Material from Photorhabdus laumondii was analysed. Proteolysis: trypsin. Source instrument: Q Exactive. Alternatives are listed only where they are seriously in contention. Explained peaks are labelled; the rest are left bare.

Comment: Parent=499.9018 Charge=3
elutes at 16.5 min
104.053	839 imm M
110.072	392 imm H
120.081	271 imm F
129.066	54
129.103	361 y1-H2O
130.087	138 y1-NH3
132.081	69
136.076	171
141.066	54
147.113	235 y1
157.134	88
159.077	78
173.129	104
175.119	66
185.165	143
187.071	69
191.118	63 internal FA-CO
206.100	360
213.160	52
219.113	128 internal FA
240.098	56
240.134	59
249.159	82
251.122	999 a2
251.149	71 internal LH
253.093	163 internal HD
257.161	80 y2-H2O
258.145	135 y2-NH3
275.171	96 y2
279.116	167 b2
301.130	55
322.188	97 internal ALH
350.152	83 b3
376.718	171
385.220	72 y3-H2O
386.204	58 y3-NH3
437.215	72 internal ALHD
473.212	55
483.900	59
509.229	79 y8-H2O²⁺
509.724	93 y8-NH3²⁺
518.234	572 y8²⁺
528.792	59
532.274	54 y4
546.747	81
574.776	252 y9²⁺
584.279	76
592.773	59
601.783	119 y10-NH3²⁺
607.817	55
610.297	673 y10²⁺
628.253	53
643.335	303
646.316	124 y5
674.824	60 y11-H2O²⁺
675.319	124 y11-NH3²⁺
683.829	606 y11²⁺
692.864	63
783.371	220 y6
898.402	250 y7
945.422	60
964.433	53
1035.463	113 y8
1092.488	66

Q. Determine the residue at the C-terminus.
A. Lysine [K].

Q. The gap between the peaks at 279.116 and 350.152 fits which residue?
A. The spacing of 71.036 matches alanine (A), whose residue mass is 71.037.

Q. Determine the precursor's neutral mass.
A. Subtract 1.00728 from the m/z and multiply the result by 3: 1496.684 Da.

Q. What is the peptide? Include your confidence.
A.
1) MFALHDHNEQQK, 99%

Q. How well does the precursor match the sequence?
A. The calculated value is m/z 499.9016, and the resulting error is +0.3 ppm.

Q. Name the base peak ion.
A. m/z 251.122, ion a2, the first 2 residues (MF), charge 1+, minus CO.

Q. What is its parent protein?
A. Ribosomal RNA small subunit methyltransferase I (rsmI, A0A6L9JMC6), residues 62 to 73.